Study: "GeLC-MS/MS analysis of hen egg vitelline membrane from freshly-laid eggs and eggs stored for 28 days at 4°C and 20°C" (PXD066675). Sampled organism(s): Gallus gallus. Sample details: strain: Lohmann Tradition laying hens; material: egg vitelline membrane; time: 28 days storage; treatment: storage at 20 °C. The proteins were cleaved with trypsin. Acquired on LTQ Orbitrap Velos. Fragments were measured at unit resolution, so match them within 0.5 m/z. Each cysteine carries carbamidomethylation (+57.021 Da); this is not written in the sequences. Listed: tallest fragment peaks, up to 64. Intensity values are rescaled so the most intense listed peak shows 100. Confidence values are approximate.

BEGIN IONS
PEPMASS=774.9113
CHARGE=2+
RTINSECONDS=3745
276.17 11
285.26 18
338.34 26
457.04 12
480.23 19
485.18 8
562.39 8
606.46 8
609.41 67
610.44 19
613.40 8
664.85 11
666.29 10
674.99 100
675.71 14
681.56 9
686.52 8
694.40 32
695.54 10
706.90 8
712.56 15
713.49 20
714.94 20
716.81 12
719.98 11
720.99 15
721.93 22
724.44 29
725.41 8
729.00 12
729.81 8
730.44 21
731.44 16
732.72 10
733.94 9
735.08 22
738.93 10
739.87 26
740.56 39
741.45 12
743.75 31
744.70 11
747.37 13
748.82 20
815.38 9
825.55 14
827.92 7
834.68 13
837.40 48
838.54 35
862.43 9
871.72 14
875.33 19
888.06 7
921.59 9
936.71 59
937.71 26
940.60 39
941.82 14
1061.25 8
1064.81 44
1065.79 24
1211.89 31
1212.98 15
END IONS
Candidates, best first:
#1 TVHFKVLDEFGTR, probability 99%
PTMs: none
Precursor mass error: -1.0 ppm
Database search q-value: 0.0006
Peaks accounted for: y2 = 276.17, b3 = 338.34, y4 = 480.23, b4 = 485.18, y10^2 = 606.46, y5 = 609.41, y5 iso1 = 610.44, b5 = 613.40, y11^2 = 674.99, b6 = 712.56, y6 = 724.44, y6 iso1 = 725.41, b7 = 825.55, y7 = 837.40, y8 = 936.71, y8 iso1 = 937.71, b8 = 940.60, y9 = 1064.81, y9 iso1 = 1065.79, y10 = 1211.89, y10 iso1 = 1212.98